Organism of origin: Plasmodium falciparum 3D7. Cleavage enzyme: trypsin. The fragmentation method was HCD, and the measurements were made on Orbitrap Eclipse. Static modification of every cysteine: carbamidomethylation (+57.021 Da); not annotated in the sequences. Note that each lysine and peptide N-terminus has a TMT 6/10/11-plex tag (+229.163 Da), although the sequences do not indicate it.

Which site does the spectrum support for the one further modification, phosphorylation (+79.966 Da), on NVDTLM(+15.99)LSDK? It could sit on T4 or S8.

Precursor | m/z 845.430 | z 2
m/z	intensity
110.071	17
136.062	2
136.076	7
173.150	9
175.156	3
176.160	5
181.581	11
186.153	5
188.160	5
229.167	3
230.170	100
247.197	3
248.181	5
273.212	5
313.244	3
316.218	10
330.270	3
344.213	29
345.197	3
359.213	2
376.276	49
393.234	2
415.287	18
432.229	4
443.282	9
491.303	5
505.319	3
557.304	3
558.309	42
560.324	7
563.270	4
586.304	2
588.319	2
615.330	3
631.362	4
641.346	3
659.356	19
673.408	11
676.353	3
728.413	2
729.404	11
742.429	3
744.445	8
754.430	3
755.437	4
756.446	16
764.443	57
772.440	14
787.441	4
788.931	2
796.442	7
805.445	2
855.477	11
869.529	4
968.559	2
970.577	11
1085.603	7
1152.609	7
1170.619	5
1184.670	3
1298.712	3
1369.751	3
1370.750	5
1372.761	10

A fit to b(4) at 659.356 and b(5) at 772.440 is obtained with S8 and not with T4. The residue carrying it is S8: NVDTLM(+15.99)LS(+79.97)DK.

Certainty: 0.99
Fragment matches:
230.170	tag ion
316.218	a(1)
344.213	b(1)
376.276	y(1)
415.287	a(2)
443.282	b(2)
491.303	y(2)
558.309	b(3)
560.324	y(3)-H3PO4
631.362	a(4)
641.346	b(4)-H2O
659.356	b(4)
673.408	y(4)-H3PO4
744.445	a(5)
754.430	b(5)-H2O
772.440	b(5)
796.442	precursor-H3PO4^2
855.477	b(6)-CH4SO
968.559	b(7)-CH4SO